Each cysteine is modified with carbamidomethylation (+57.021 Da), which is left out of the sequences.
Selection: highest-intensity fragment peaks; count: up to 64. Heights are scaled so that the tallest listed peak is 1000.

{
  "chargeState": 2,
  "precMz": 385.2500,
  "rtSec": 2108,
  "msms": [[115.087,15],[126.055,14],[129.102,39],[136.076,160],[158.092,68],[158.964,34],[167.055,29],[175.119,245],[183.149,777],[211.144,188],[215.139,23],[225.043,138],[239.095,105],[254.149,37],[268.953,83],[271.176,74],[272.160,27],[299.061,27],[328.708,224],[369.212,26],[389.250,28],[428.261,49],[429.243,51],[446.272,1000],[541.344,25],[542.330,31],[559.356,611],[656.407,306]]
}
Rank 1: IPIGTLR
Certainty: 0.99
Could also be: none found
Calculated monoisotopic mass: 768.4858 Da
Precursor error: -0.4 ppm
Share of listed intensity explained: 85%
Bond coverage: 5 of 6
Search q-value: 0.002
Peaks accounted for: y1 at 175.119, y3 at 389.250, y4 at 446.272, y5 at 559.356, y6 at 656.407, y6++ at 328.708, b2 at 211.144, y1-NH3 at 158.092, y2-NH3 at 271.176, y4-H2O at 428.261, y4-NH3 at 429.243, y5-H2O at 541.344, y5-NH3 at 542.330, a2 at 183.149, internal TL at 215.139, internal IGT-H2O at 254.149, internal IGT at 272.160, internal PIGT at 369.212

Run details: Sample origin: Mus musculus. The study used heparin affinity proteomics to identify heparin-binding proteins in pancreas and plasma of normal mice and mice with caerulein-induced acute pancreatitis. This dataset covers the heparin-bound fraction of plasma from normal mice and mice with acute pancreatitis. Cleaved with trypsin. Note that the instrument was Q Exactive.